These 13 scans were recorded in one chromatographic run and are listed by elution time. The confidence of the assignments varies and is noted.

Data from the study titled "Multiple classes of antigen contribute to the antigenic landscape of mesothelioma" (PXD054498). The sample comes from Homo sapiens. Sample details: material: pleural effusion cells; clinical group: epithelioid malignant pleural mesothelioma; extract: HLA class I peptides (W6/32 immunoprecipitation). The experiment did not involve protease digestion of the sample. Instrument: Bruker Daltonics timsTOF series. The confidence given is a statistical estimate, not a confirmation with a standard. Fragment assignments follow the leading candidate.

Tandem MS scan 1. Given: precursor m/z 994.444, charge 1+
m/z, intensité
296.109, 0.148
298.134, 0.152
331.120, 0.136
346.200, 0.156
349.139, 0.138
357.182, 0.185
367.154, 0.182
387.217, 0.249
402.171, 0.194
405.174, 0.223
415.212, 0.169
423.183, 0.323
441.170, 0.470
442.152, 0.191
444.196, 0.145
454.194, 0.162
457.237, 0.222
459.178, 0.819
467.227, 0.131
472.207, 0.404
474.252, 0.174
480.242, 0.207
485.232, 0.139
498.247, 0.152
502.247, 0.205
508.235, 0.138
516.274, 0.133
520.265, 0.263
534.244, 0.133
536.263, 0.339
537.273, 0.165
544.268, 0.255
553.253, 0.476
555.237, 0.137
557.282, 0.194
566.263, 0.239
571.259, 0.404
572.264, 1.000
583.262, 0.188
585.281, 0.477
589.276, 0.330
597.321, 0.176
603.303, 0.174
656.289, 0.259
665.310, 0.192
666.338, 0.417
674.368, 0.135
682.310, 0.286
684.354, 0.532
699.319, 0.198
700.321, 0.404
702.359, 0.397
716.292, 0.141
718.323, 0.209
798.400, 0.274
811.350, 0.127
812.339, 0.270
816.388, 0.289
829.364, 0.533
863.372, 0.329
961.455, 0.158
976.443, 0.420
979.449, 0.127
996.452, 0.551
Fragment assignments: 423.183 = y3 +QEF | 536.263 = y4 +I | 331.120 = b3 +DQS | 459.178 = b4 +Q | 572.264 = b5 +I | 700.321 = b6 +Q | 829.364 = b7 +E | 405.174 = y3-18 | 441.170 = b4-18 | 442.152 = b4-17 | 555.237 = b5-17 | 682.310 = b6-18 | 811.350 = b7-18 | 812.339 = b7-17 | 544.268 = a5 | 976.443 = p-18 | 457.237 = int. QSQI | 537.273 = y4 iso1
Possible sequences:
1. DQSQIQEF (highly likely, 95%)

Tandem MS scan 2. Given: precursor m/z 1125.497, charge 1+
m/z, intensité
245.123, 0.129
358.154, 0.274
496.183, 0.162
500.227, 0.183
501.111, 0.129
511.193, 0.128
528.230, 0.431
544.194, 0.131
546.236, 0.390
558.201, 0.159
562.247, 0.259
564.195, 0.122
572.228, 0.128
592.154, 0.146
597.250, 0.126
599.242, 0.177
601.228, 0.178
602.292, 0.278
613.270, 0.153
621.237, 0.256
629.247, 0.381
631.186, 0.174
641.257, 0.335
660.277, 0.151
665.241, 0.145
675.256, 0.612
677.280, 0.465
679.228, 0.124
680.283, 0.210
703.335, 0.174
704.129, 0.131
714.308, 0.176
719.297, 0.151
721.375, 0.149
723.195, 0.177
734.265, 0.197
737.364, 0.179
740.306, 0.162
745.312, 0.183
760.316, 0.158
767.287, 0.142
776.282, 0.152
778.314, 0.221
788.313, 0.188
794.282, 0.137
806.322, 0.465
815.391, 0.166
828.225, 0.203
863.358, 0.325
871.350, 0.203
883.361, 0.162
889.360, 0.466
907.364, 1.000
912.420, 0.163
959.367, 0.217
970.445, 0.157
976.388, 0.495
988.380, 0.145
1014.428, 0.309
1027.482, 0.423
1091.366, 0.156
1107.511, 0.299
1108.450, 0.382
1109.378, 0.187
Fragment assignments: 883.361 = y8 | 358.154 = b3 +LED | 546.236 = b5 +ST | 677.280 = b6 +M | 806.322 = b7 +E | 907.364 = b8 +T | 562.247 = y5-18 | 528.230 = b5-18 | 788.313 = b7-18 | 889.360 = b8-18 | 976.388 = b9-18 | 778.314 = a7 | 1107.511 = p-18 | 1108.450 = p-17
Possible sequences:
1. LEDSTMETSL (highly likely, 95%)

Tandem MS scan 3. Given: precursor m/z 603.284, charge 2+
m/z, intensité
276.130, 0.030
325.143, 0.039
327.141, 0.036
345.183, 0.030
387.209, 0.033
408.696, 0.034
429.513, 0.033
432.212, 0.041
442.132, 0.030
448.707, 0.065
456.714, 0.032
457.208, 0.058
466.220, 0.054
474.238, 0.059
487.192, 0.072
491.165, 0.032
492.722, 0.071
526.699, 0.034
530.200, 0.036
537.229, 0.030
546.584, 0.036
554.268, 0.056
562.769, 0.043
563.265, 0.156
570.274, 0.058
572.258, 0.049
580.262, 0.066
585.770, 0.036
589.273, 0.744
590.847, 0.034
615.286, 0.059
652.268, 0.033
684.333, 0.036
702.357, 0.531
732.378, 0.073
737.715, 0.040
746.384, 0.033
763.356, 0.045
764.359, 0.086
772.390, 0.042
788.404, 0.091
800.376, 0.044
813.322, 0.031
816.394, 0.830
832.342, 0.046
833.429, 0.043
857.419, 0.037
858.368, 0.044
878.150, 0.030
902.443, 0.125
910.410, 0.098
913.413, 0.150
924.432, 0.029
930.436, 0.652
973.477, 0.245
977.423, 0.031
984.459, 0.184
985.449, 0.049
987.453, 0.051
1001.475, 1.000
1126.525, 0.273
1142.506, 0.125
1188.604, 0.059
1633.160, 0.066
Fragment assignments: 276.130 = y2 +AW | 387.209 = b3 +RMV | 474.238 = b4 +S | 589.273 = b5 +D | 702.357 = b6 +I | 816.394 = b7 +N | 408.696 = b7^2 | 930.436 = b8 +N | 1001.475 = b9 +A | 487.192 = y4-17 | 457.208 = b4-17 | 572.258 = b5-17 | 684.333 = b6-18 | 913.413 = b8-17 | 456.714 = b8-18^2 | 984.459 = b9-17 | 492.722 = b9-17^2 | 788.404 = a7 | 902.443 = a8 | 973.477 = a9 | 985.449 = b9-17 iso1
Possible sequences:
1. RMVSDINNAW (highly likely, 95%)

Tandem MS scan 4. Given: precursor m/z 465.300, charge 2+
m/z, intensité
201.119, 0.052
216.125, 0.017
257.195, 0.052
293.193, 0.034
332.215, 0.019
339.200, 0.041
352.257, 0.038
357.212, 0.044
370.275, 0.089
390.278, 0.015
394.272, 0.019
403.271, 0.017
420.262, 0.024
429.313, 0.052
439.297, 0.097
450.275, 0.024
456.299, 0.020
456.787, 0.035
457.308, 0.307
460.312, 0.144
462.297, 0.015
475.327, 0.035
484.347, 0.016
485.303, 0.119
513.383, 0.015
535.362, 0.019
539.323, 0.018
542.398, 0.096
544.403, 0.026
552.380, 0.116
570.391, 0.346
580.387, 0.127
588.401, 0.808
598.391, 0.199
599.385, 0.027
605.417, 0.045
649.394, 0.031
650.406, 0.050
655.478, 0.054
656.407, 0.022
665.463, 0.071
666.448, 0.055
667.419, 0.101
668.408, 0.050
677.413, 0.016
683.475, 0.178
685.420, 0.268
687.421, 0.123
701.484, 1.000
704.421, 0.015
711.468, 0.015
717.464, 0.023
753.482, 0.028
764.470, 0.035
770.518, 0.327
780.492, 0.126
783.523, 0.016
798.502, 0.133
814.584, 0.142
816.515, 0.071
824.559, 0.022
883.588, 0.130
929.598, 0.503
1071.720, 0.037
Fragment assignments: 332.215 = y3 +SLL | 460.312 = y4 +K | 588.401 = y5 +K | 701.484 = y6 +I | 814.584 = y7 +L | 598.391 = b5 | 685.420 = b6 +S | 798.502 = b7 +L | 570.391 = y5-18 | 683.475 = y6-18 | 580.387 = b5-18 | 667.419 = b6-18 | 668.408 = b6-17 | 780.492 = b7-18 | 201.119 = a2 | 770.518 = a7 | 456.299 = p-18^2 | 456.787 = p-17^2 | 929.598 = p | 257.195 = int. KK | 370.275 = int. IKK | 457.308 = int. IKKS | 599.385 = b5 iso1
Possible sequences:
1. DLIKKSLL (highly likely, 90%)
2. LDKLKISL (less likely, 5%)

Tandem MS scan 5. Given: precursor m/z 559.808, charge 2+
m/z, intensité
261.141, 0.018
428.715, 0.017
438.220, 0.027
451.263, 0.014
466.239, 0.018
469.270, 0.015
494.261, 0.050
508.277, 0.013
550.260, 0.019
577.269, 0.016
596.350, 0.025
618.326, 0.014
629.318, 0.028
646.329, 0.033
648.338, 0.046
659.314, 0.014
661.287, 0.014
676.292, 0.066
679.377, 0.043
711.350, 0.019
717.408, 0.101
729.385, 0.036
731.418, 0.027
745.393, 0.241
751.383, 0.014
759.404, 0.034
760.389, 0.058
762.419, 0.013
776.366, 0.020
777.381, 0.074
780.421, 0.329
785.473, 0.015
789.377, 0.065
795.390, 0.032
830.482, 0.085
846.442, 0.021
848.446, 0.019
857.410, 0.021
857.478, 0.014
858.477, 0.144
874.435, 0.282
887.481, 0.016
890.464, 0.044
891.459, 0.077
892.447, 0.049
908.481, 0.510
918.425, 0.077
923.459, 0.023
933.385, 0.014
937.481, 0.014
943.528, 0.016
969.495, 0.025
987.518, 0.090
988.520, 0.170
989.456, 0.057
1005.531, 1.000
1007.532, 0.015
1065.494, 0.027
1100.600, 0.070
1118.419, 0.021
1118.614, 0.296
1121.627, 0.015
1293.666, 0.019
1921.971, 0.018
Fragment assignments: 261.141 = y2 +EL | 679.377 = y5 +RYV | 780.421 = y6 +T | 908.481 = y7 +Q | 1005.531 = y8 +P | 596.350 = b5 | 759.404 = b6 +Y | 858.477 = b7 +V | 987.518 = b8 +E | 494.261 = b8^2 | 762.419 = y6-18 | 890.464 = y7-18 | 891.459 = y7-17 | 988.520 = y8-17 | 969.495 = b8-18 | 731.418 = a6 | 830.482 = a7 | 1118.614 = p | 646.329 = int. PQTRY | 745.393 = int. PQTRYV
Possible sequences:
1. LPQTRYVEL (almost certain, 99%)

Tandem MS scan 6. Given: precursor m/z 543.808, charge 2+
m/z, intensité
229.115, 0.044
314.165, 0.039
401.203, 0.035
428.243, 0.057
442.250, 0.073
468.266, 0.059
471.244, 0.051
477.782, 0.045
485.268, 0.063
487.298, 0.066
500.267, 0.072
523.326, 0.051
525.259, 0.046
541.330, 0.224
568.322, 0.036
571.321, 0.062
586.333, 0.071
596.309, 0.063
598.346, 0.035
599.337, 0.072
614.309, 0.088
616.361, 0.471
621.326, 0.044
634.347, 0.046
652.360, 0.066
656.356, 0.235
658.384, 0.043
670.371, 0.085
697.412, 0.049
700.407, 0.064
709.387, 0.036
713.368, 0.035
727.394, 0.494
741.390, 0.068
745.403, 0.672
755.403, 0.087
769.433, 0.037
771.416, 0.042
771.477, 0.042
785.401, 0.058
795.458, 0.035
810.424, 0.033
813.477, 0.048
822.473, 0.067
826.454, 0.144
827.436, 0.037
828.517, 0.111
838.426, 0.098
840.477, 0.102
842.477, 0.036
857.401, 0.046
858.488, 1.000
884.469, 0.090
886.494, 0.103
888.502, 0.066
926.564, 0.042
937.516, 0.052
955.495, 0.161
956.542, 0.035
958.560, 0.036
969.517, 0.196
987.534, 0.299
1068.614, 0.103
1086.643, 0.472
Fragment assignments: 616.361 = y6 | 745.403 = y7 +E | 858.488 = y8 +L | 987.534 = y9 +E | 229.115 = b2 +VE | 471.244 = b4 +LE | 670.371 = b6 +AK | 769.433 = b7 +V | 884.469 = b8 +D | 955.495 = b9 +A | 598.346 = y6-18 | 599.337 = y6-17 | 727.394 = y7-18 | 840.477 = y8-18 | 969.517 = y9-18 | 485.268 = y9-18^2 | 652.360 = b6-18 | 937.516 = b9-18 | 314.165 = int. LEA | 428.243 = int. EAKV
Possible sequences:
1. VELEAKVDAL (highly likely, 90%)

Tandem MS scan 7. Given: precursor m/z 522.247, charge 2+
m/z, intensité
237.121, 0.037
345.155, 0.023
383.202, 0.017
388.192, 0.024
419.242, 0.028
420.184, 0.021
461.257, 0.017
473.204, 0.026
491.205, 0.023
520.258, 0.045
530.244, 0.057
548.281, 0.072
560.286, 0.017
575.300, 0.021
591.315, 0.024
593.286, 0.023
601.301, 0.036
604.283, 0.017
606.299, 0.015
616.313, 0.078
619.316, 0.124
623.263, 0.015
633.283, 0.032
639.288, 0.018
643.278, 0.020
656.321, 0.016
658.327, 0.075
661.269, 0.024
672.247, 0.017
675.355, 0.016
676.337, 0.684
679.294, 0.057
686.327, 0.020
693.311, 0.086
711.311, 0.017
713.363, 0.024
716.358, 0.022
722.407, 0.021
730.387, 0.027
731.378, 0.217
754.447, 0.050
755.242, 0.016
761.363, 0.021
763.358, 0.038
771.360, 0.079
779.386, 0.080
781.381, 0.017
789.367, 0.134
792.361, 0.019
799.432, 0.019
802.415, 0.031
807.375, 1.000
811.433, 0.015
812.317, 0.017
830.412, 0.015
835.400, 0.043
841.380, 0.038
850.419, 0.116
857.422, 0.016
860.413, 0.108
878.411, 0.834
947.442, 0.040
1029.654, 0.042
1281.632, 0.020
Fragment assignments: 237.121 = y2 +AF | 711.311 = y8 | 548.281 = b6 | 619.316 = b7 +A | 676.337 = b8 +G | 807.375 = b9 +M | 878.411 = b10 +A | 601.301 = b7-18 | 658.327 = b8-18 | 789.367 = b9-18 | 860.413 = b10-18 | 591.315 = a7 | 779.386 = a9 | 850.419 = a10
Possible sequences:
1. KGFGGTAGMAF (highly likely, 90%)

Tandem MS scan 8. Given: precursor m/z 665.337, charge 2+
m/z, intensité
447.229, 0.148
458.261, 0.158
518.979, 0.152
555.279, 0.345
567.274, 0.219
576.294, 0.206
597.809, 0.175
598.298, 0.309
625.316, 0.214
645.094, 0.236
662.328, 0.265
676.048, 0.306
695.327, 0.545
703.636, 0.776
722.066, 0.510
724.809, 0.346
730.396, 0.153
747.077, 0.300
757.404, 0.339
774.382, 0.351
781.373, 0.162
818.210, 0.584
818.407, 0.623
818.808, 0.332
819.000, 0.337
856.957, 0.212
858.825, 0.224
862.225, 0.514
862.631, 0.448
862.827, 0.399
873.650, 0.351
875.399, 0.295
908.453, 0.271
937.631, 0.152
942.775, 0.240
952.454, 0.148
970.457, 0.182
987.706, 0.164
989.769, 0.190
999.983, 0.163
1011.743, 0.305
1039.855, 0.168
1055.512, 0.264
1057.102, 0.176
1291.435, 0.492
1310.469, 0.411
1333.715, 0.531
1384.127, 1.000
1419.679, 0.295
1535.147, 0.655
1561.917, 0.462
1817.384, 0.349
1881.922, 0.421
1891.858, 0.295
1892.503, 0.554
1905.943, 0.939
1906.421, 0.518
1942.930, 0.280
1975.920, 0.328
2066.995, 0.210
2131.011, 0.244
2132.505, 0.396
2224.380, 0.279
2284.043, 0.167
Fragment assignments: no ion series assigned
Possible sequences: no peptide assigned

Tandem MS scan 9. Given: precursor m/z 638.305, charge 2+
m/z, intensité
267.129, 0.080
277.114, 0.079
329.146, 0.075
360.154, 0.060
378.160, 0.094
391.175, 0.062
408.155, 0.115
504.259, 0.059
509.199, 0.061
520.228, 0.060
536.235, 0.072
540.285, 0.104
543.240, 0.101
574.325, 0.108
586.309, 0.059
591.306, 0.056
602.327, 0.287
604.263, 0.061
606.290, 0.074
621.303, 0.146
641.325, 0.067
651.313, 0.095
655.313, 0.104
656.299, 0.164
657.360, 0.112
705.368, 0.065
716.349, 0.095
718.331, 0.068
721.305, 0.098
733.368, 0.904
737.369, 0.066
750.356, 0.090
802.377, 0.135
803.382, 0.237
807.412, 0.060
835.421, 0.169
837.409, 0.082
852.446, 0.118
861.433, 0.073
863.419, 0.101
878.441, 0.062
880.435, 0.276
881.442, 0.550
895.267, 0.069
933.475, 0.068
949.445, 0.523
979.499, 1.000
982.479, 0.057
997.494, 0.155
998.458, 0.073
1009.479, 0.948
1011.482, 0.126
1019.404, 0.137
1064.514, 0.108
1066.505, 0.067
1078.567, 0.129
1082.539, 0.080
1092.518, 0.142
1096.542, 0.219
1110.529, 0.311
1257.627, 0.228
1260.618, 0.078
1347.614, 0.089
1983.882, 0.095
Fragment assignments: 267.129 = y2 +TF | 543.240 = y4 +FE | 602.327 = b5 | 733.368 = b6 +M | 880.435 = b7 +F | 1009.479 = b8 +E | 1110.529 = b9 +T | 378.160 = y3-18 | 998.458 = y8-18 | 716.349 = b6-17 | 863.419 = b7-17 | 1092.518 = b9-18 | 574.325 = a5 | 705.368 = a6 | 852.446 = a7 | 1082.539 = a9 | 408.155 = int. MFE | 509.199 = int. MFET
Possible sequences:
1. KMTQIMFETF (highly likely, 95%)

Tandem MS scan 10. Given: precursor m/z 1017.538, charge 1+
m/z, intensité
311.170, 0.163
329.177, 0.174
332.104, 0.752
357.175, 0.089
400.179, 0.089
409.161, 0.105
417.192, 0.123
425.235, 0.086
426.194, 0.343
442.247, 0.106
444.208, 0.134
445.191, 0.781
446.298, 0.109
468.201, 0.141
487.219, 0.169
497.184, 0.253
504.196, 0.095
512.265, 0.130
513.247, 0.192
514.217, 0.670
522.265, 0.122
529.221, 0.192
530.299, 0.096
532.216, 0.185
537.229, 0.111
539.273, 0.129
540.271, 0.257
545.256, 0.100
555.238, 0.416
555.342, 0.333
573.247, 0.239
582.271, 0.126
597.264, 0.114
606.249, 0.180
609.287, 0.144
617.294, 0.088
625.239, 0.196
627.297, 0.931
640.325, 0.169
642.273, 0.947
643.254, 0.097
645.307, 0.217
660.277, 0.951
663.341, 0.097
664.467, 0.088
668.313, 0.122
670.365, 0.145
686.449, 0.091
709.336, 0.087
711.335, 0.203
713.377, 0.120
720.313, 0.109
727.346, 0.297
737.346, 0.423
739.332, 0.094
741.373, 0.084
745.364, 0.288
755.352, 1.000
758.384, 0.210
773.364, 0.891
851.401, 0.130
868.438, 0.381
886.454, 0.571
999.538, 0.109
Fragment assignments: 686.449 = y6 | 332.104 = b3 +SED | 445.191 = b4 +L | 573.247 = b5 +Q | 660.277 = b6 +S | 773.364 = b7 +L | 886.454 = b8 +L | 555.342 = y5-18 | 555.238 = b5-18 | 642.273 = b6-18 | 643.254 = b6-17 | 755.352 = b7-18 | 868.438 = b8-18 | 417.192 = a4 | 545.256 = a5 | 745.364 = a7 | 999.538 = p-18 | 311.170 = int. LQS-18 | 329.177 = int. LQS | 357.175 = int. DLQ | 444.208 = int. DLQS
Possible sequences:
1. SEDLQSLLL (highly likely, 95%)

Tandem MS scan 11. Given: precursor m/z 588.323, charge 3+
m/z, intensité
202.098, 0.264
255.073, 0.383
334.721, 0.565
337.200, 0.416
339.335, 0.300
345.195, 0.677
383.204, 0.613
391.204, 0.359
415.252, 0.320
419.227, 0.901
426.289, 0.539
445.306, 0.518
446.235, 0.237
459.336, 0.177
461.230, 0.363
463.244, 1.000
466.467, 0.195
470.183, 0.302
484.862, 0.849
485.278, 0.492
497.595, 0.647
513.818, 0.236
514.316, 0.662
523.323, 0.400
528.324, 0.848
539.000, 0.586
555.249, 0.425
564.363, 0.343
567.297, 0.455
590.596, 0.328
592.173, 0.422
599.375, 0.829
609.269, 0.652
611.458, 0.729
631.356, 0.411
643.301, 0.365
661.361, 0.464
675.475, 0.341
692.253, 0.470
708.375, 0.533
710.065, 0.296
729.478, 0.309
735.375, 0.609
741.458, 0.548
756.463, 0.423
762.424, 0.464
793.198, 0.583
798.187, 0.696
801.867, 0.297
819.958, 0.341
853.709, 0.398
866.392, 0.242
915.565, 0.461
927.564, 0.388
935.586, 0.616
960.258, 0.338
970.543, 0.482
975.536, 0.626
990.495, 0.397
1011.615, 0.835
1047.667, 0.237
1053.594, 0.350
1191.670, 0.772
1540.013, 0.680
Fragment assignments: no ion series assigned
Possible sequences: no confident match

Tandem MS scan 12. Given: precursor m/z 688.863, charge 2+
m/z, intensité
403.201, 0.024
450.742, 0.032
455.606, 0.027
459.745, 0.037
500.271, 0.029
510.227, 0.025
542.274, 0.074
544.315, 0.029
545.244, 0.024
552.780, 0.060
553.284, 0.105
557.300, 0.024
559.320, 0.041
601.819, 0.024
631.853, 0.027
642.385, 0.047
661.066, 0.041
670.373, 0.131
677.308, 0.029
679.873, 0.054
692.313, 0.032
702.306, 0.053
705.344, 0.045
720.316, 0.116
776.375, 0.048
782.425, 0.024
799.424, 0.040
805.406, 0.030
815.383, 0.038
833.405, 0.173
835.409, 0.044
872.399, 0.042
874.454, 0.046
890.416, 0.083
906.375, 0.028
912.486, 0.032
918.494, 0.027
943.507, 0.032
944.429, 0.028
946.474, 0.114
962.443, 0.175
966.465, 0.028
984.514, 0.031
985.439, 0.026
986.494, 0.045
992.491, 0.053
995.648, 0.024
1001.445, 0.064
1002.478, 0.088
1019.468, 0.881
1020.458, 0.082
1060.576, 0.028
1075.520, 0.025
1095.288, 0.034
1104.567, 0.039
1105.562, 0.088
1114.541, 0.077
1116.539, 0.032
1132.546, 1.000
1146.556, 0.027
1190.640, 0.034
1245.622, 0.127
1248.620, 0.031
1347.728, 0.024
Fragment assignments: 544.315 = y5 | 1190.640 = y10 | 720.316 = b6 | 833.405 = b7 +L | 962.443 = b8 +E | 1019.468 = b9 +G | 510.227 = b9^2 | 1132.546 = b10 +I | 1245.622 = b11 +L | 702.306 = b6-18 | 815.383 = b7-18 | 944.429 = b8-18 | 1001.445 = b9-18 | 1114.541 = b10-18 | 692.313 = a6 | 805.406 = a7 | 679.873 = p-18^2 | 500.271 = int. EKEL | 1020.458 = b9 iso1
Possible sequences:
1. GEFEKELEGILL (highly likely, 95%)

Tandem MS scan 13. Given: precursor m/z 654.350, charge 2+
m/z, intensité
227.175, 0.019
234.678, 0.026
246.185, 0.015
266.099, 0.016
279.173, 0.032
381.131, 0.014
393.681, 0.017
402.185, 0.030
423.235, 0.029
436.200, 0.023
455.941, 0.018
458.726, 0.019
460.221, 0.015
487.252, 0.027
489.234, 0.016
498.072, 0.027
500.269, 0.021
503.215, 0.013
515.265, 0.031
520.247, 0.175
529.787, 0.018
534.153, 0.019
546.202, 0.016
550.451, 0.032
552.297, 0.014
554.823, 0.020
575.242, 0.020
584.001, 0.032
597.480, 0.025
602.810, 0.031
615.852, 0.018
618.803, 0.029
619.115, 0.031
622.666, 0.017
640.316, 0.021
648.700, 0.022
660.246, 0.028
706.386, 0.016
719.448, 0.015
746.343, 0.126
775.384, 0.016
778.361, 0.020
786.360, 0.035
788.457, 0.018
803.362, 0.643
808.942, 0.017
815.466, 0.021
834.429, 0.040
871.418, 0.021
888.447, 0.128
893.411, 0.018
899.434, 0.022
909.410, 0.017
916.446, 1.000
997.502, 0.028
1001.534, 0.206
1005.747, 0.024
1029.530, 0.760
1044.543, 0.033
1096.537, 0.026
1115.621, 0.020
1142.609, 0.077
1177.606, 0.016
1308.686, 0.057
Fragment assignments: 788.457 = y7 | 520.247 = b4 | 746.343 = b6 +PE | 803.362 = b7 +G | 402.185 = b7^2 | 916.446 = b8 +I | 458.726 = b8^2 | 1029.530 = b9 +L | 515.265 = b9^2 | 1142.609 = b10 +L | 888.447 = a8 | 1001.534 = a9 | 227.175 = int. IL
Possible sequences:
1. RTFDPEGILLF (highly likely, 95%)